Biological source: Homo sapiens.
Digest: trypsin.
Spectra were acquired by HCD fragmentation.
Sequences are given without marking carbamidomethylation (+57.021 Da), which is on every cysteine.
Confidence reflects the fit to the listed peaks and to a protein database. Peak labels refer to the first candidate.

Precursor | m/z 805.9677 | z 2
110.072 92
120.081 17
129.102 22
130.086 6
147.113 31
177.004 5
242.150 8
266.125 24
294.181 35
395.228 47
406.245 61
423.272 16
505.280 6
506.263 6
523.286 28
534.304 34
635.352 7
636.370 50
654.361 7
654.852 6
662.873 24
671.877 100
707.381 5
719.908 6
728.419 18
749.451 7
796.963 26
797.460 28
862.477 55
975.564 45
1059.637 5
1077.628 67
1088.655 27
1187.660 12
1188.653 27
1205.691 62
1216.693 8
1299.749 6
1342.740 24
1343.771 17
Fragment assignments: y1 +K (147.113), y2 +F (294.181), y3 +T (395.228), y4 +Q (523.286), y5 +L (636.370), y6 +I (749.451), y9 +TNL (1077.628), y10 +Q (1205.691), y11 +H (1342.740), y11^2+ (671.877), y12^2+ +I (728.419), b3 +[+42.0106]-LIH (406.245), b4 +Q (534.304), b5 +T (635.352), b7 +NL (862.477), b8 +I (975.564), b9 +L (1088.655), b10 +Q (1216.693), y1-H2O (129.102), y1-NH3 (130.086), y4-H2O (505.280), y4-NH3 (506.263), y10-NH3 (1188.653), y11-H2O^2+ (662.873), y12-NH3^2+ (719.908), b11-H2O (1299.749), precursor-H2O^2+ (796.963), precursor-NH3^2+ (797.460), internal-LQ (242.150), internal-HQ (266.125), imm(H) (110.072), imm(F) (120.081)
Candidates, best first:
* [+42.0106]-LIHQTNLILQTFK [99%]
PTMs: acetylation on the N-terminus
Formula: C75H123N19O20
Precursor mass error: +1.0 ppm
Intensity explained: 93%
From protein: Programmed cell death protein 10 (PDCD10, Q9BUL8)
Species: Homo sapiens
Order not fixed by the main ion series: N6-L7